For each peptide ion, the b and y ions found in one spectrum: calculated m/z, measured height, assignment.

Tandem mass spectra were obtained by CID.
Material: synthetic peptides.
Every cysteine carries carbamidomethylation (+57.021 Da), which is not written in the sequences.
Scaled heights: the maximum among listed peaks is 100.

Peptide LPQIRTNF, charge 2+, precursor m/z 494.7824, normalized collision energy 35
166.086 (5%) [y1+] 211.144 (3%) [b2+] 339.203 (4%) [b3+] 381.177 (18%) [y3+] 389.714 (5%) [y6++] 412.243 (16%) [b7++] 438.240 (100%) [y7++] 452.287 (3%) [b4+]
537.278 (6%) [y4+] 608.388 (2%) [b5+] 650.362 (11%) [y5+] 709.436 (1%) [b6+] 778.421 (17%) [y6+] 823.478 (4%) [b7+] 875.473 (4%) [y7+]

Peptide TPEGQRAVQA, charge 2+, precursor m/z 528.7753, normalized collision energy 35
199.108 (10%) [b2+] 218.114 (20%) [y2+] 317.182 (6%) [y3+] 328.150 (9%) [b3+] 385.172 (9%) [b4+] 388.219 (2%) [y4+] 420.222 (10%) [b8++] 429.725 (6%) [y8++]
478.251 (53%) [y9++] 484.251 (100%) [b9++] 513.230 (7%) [b5+] 544.320 (5%) [y5+] 669.331 (7%) [b6+] 672.379 (7%) [y6+] 729.400 (30%) [y7+] 740.369 (15%) [b7+]
839.437 (78%) [b8+] 858.443 (21%) [y8+]

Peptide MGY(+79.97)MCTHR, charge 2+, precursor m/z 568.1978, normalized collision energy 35
175.119 (18%) [y1+] 189.069 (3%) [b2+] 312.178 (20%) [y2+] 413.226 (33%) [y3+] 432.099 (63%) [b3+] 474.167 (49%) [y6++] 481.142 (3%) [b7++] 502.678 (100%) [y7++]
563.139 (1%) [b4+] 573.256 (7%) [y4+] 704.297 (59%) [y5+] 723.170 (9%) [b5+] 824.218 (4%) [b6+] 947.326 (15%) [y6+] 961.277 (35%) [b7+] 1004.348 (42%) [y7+]

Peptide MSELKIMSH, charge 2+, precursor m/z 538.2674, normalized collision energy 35
156.077 (16%) [y1+] 219.080 (14%) [b2+] 243.109 (27%) [y2+] 348.122 (30%) [b3+] 364.710 (8%) [y6++] 374.149 (24%) [y3+] 417.217 (5%) [b7++] 429.231 (27%) [y7++]
461.206 (30%) [b4+] 472.747 (100%) [y8++] 487.233 (65%) [y4+] 589.301 (8%) [b5+] 615.328 (76%) [y5+] 702.385 (30%) [b6+] 728.412 (70%) [y6+] 833.426 (35%) [b7+]
857.455 (43%) [y7+] 920.458 (51%) [b8+] 944.487 (35%) [y8+]

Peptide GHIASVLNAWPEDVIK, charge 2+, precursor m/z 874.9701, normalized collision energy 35
260.197 (1%) [y2+] 308.172 (10%) [b3+] 359.265 (3%) [y3+] 379.209 (6%) [b4+] 466.241 (4%) [b5+] 474.292 (5%) [y4+] 565.309 (18%) [b6+] 592.819 (1%) [y10++]
603.335 (3%) [y5+] 678.393 (26%) [b7+] 700.388 (100%) [y6+] 721.388 (1%) [y13++] 745.375 (4%) [b14++] 777.930 (2%) [y14++] 792.436 (14%) [b8+] 801.917 (2%) [b15++]
846.459 (11%) [y15++] 863.473 (41%) [b9+] 886.467 (41%) [y7+] 957.504 (20%) [y8+] 1049.553 (77%) [b10+] 1071.547 (45%) [y9+] 1146.605 (2%) [b11+] 1184.631 (47%) [y10+]
1275.648 (3%) [b12+] 1283.699 (10%) [y11+] 1370.731 (18%) [y12+] 1390.675 (5%) [b13+] 1441.769 (20%) [y13+] 1489.743 (5%) [b14+] 1554.853 (11%) [y14+] 1602.828 (5%) [b15+]

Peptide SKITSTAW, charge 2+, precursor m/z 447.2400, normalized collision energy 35
205.097 (55%) [y1+] 216.134 (20%) [b2+] 276.134 (18%) [y2+] 329.218 (11%) [b3+] 345.195 (2%) [b7++] 377.182 (7%) [y3+] 403.724 (2%) [y7++] 430.266 (83%) [b4+]
464.214 (45%) [y4+] 517.298 (9%) [b5+] 565.262 (16%) [y5+] 618.346 (10%) [b6+] 678.346 (30%) [y6+] 689.383 (100%) [b7+]

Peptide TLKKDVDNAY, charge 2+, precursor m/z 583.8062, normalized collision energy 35
182.081 (14%) [y1+] 215.139 (20%) [b2+] 253.118 (14%) [y2+] 293.682 (1%) [b5++] 343.234 (5%) [b3+] 367.161 (8%) [y3+] 400.729 (10%) [b7++] 457.751 (16%) [b8++]
471.329 (25%) [b4+] 476.740 (49%) [y8++] 482.188 (5%) [y4+] 493.269 (100%) [b9++] 533.282 (9%) [y9++] 685.424 (20%) [b6+] 696.284 (1%) [y6+] 800.451 (38%) [b7+]
824.378 (18%) [y7+] 914.494 (8%) [b8+] 952.473 (33%) [y8+] 985.531 (9%) [b9+]

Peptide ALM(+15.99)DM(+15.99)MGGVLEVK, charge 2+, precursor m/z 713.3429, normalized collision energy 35
246.181 (15%) [y2+] 332.164 (4%) [b3+] 375.224 (19%) [y3+] 447.191 (6%) [b4+] 488.308 (39%) [y4+] 547.765 (1%) [y10++] 587.376 (6%) [y5+] 594.226 (12%) [b5+]
621.282 (100%) [y11++] 644.398 (17%) [y6+] 677.824 (16%) [y12++] 701.419 (43%) [y7+] 725.267 (8%) [b6+] 782.288 (7%) [b7+] 832.460 (26%) [y8+] 839.310 (3%) [b8+]
938.378 (30%) [b9+] 979.495 (15%) [y9+] 1051.462 (30%) [b10+] 1094.522 (39%) [y10+] 1180.505 (28%) [b11+] 1241.557 (7%) [y11+] 1279.573 (26%) [b12+]